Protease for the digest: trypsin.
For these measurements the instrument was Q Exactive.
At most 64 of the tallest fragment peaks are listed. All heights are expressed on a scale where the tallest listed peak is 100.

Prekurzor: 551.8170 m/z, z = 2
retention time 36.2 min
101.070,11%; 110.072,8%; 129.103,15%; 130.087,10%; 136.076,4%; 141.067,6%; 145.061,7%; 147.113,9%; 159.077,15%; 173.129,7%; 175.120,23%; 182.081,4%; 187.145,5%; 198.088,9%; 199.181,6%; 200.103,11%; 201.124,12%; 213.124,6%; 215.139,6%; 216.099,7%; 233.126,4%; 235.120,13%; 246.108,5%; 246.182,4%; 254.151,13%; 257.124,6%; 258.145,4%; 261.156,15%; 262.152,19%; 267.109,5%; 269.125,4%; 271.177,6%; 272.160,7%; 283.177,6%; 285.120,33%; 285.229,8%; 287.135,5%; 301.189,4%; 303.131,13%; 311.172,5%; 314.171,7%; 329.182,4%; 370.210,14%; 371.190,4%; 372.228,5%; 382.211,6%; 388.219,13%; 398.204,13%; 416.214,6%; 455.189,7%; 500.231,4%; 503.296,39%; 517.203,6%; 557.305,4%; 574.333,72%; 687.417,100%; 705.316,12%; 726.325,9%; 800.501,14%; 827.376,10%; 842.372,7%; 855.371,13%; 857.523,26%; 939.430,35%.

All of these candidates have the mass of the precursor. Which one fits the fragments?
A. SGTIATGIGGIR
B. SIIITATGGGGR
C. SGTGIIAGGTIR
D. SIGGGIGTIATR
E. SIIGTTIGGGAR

SGTGIIAGGTIR, listed as C.

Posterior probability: 0.99
Marked peaks: 141.07 internal-GT-H2O, 145.06 b2, 159.08 internal-GT, 175.12 y1, 187.15 internal-TI-CO, 198.09 internal-GTG-H2O, 215.14 internal-TI, 216.10 internal-GTG, 246.11 b3, 254.15 internal-TGI-H2O, 271.18 y2-NH3, 272.16 internal-TGI, 285.12 b4-H2O, 287.14 internal-AGGT, 303.13 b4, 329.18 internal-GTGI, 372.23 y3-NH3, 388.22 a5, 398.20 b5-H2O, 416.21 b5, 503.30 y5, 557.31 y6-NH3, 574.33 y6, 687.42 y7, 800.50 y8, 857.52 y9